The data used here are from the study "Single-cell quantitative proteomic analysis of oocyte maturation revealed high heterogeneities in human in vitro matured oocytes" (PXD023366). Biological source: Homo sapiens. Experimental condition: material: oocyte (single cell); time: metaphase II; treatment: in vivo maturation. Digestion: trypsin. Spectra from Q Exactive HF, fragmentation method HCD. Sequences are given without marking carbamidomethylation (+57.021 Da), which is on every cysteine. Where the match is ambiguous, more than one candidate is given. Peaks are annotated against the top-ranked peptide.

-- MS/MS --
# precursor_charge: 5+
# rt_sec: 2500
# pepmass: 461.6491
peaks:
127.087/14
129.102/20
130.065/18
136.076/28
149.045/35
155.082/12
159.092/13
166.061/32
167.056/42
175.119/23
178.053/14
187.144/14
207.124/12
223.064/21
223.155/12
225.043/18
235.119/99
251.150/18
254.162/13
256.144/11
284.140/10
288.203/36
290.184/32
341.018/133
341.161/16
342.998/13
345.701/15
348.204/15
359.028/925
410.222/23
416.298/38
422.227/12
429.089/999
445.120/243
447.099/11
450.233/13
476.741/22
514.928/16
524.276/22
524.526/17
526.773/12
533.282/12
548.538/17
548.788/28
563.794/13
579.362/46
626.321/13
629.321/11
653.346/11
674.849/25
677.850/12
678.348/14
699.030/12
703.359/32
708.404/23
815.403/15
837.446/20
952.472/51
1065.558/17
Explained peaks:
136.08	Y immonium
159.09	W immonium
175.12	y1
288.20	y2
290.18	y4²⁺
345.70	y5-H2O²⁺
348.20	b3
410.22	y6-H2O²⁺
416.30	y3
450.23	y10³⁺
476.74	y7²⁺
514.93	y12³⁺
524.28	y8-H2O²⁺
533.28	y8²⁺
579.36	y4
626.32	y9²⁺
674.85	y10²⁺
703.36	y11²⁺
708.40	y5
815.40	y13²⁺
837.45	y6
952.47	y7
1065.56	y8
First choice: IPHLTISHGPWIDEEYKIR (high, 99%)
Modified residues: none | Elemental formula: C107H162N28O29 | Calculated monoisotopic mass: 2303.2063 Da | Precursor error: +1.2 ppm | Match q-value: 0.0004 | Source protein: NACHT, LRR and PYD domains-containing protein 9 (NLRP9, Q7RTR0) | Taxon: Homo sapiens